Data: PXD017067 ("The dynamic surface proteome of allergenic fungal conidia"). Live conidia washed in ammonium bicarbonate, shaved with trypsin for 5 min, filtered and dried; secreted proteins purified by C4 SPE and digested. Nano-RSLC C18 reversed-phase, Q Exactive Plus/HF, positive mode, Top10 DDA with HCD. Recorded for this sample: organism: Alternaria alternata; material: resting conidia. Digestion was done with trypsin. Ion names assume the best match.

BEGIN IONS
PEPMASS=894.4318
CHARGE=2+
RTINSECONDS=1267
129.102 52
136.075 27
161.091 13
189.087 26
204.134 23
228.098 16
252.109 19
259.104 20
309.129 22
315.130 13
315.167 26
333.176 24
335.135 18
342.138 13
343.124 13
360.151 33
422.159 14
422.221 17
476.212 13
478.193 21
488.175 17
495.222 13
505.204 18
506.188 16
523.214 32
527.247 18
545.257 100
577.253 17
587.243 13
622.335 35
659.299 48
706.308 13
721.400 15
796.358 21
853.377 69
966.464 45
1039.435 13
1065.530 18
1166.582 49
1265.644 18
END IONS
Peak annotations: 204.134 is y2 +GK; 333.176 is y3 +E; 545.257 is y5 +PD; 659.299 is y6 +N; 796.358 is y7 +H; 853.377 is y8 +G; 966.464 is y9 +I; 1065.530 is y10 +V; 1166.582 is y11 +T; 1265.644 is y12 +V; 189.087 is b2 +TS; 360.151 is b4 +GN; 523.214 is b5 +Y; 129.102 is y1-H2O; 315.167 is y3-H2O; 527.247 is y5-H2O; 228.098 is b3-H2O; 342.138 is b4-H2O; 343.124 is b4-NH3; 505.204 is b5-H2O; 506.188 is b5-NH3; 706.308 is b7-NH3; 161.091 is a2; 495.222 is a5; 252.109 is int(HN); 259.104 is int(SGN); 309.129 is int(GHN); 335.135 is int(GNY); 136.075 is imm(Y)
Best hit: TSGNYVTVIGHNPDEGK, probability 0.99
Mods: none
Chemical formula: C76H118N22O28
Monoisotopic mass: 1786.8486 Da
Precursor mass error: +0.3 ppm
Bond coverage: 12 of 16
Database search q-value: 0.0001
Precursor neutral mass: 1786.849 Da
Residues the ladder does not order: T1-S2, G3-N4, P13-D14, G16-K17